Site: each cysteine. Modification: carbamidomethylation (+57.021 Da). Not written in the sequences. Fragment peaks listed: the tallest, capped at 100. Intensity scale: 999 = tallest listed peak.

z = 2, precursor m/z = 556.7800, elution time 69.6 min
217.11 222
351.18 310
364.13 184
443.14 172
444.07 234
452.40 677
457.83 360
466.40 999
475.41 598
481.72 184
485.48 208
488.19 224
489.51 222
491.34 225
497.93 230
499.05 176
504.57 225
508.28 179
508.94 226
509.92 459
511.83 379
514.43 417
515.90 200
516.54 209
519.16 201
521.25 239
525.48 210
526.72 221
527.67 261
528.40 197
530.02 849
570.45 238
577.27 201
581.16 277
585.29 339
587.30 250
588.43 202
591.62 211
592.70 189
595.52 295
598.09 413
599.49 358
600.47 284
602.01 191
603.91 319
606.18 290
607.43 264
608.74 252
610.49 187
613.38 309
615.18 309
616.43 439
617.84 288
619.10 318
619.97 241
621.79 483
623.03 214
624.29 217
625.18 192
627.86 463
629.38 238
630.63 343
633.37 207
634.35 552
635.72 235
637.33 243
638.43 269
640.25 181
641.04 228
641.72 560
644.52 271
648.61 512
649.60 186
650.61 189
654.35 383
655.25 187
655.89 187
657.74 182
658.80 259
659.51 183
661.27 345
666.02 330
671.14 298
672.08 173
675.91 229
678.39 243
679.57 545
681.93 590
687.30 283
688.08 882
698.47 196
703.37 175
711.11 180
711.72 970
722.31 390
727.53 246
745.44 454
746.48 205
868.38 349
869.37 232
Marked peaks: y6 at 868.38, b4 at 488.19, b5 +K at 616.43, b6 +E at 745.44, a2 at 217.11, b6 13C at 746.48, y6 13C at 869.37
ID: PFSRKEWY 0.85
Chemical formula: C54H73N13O13 | Monoisotopic mass: 1111.5451 Da | Precursor mass error: +0.3 ppm | Bond coverage: 4 of 7 | From protein: Small ribosomal subunit protein eS1B (rps102, O94438) | Position in protein: 23-30 | Species: Schizosaccharomyces pombe | Precursor neutral mass: 1111.545 Da | Termini: one end was not made by the enzyme

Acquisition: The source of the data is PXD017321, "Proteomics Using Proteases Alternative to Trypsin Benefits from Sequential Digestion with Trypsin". The sample comes from Schizosaccharomyces pombe OY26. Experimental condition: strain: oy26; material: whole cell lysate; extract: in-gel digest with AspN. Proteolysis was carried out with Asp-N. MS2 spectra: CID, acquired on LTQ Orbitrap Elite. Fragments were measured at unit resolution, so match them within 0.5 m/z.